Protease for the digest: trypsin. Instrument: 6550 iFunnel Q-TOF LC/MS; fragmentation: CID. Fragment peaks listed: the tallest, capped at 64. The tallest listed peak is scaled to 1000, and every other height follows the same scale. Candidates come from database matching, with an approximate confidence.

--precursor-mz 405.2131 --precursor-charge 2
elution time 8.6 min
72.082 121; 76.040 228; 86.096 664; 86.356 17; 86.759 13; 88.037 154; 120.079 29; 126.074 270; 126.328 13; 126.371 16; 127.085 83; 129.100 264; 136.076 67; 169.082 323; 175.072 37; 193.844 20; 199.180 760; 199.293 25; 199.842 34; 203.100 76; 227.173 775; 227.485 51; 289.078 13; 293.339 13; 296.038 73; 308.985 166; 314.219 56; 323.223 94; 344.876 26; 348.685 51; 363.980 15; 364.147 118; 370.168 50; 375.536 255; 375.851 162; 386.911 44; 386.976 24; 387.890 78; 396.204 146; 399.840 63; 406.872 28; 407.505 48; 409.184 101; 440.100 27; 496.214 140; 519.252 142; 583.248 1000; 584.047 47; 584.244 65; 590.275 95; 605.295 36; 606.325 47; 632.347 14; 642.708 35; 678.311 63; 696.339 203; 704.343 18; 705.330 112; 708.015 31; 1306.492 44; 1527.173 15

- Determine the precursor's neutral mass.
  808.412 Da, i.e. (m/z − 1.00728) × 2.

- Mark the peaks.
  583.25 (y5) | 227.17 (b2) | 199.18 (a2) | 86.10 (immonium L/I) | 696.34 (y6) | 396.20 (precursor-H2O^2) | 519.25 (y5-CH4SO) | 496.21 (y4) | 409.18 (y3) | 678.31 (y6-H2O) | 175.07 (int SS)

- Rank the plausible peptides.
  1) ILSSM(+15.99)SR: 98%

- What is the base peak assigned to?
  The ion y5 accounts for m/z 583.248: the last 5 residues (SSMSR), charge 1+.